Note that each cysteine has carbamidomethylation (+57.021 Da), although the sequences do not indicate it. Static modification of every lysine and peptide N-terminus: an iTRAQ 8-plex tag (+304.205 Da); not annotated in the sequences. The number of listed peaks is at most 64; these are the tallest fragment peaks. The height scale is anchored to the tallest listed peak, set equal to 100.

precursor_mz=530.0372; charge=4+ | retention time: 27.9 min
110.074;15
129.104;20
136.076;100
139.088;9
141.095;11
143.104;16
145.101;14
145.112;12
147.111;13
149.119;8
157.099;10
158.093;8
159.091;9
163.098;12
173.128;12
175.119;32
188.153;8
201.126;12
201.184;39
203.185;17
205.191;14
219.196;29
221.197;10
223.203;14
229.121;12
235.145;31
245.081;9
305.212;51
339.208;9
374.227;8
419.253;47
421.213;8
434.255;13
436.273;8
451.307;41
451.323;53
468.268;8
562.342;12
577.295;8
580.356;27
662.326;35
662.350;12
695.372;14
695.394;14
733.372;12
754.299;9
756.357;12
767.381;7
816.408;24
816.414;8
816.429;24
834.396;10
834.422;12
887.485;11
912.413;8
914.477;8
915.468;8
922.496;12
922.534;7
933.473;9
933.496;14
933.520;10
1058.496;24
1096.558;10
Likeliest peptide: NQDATVYVGGLDEK [0.99]
Formula: C78[13C]14H149N23[15N]2O31; Precursor error: -3.1 ppm; Neutral mass: 2116.120 Da
Assignments:
- 136.076: immonium Y
- 451.323: y1
- 305.212: tag ion
- 419.253: b1
- 580.356: y2
- 933.496: b6
- 695.394: y3
- 834.422: b5
- 562.342: y2-H2O
- 662.350: b3
- 733.372: b4
- 1096.558: b7
- 816.414: b5-H2O
- 915.468: b6-H2O

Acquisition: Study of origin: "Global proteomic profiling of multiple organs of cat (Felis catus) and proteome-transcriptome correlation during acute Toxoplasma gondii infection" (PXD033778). Source species: Felis catus. Recorded for this sample: time: 7 days post-infection. Cleavage enzyme: trypsin. Acquisition was done on TripleTOF 5600.